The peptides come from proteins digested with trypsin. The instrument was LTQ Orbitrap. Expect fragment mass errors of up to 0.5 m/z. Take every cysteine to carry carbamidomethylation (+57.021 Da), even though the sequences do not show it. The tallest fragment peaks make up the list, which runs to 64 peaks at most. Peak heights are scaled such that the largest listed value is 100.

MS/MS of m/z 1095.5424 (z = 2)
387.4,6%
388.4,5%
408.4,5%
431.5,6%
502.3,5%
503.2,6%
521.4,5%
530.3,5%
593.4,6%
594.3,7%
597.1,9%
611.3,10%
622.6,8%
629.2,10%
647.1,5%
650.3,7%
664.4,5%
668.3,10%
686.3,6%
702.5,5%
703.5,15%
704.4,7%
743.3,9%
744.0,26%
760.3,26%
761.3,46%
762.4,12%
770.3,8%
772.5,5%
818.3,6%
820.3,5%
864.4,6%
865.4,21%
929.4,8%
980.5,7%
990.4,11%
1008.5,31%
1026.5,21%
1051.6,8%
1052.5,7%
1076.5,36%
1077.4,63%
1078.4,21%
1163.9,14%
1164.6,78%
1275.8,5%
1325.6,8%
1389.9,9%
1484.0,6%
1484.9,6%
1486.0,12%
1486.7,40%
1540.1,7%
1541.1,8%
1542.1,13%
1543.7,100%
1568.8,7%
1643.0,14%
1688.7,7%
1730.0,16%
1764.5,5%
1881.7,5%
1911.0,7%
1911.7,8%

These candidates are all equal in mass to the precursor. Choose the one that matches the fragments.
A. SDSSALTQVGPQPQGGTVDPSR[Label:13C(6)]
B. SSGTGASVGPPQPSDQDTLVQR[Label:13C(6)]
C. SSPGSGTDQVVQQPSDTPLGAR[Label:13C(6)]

Option B: SSGTGASVGPPQPSDQDTLVQR[Label:13C(6)].

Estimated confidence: secure
Explained peaks: 1543.7 y14, 1164.6 y10, 1486.7 y13, 1008.5 y20^2+ or b12-18, 744.0 y13^2+, 1026.5 b12, 865.4 y7, 1730.0 y16, 1643.0 y15, 629.2 b8-18, 1389.9 y12, 622.6 y5, 929.4 y18^2+, 1325.6 b15, 980.5 y8, 1568.8 b17, 686.3 b9-18, 503.2 y4-18, 1275.8 y11-17, 521.4 y4, 530.3 b7-18, 408.4 y3, 772.5 y14^2+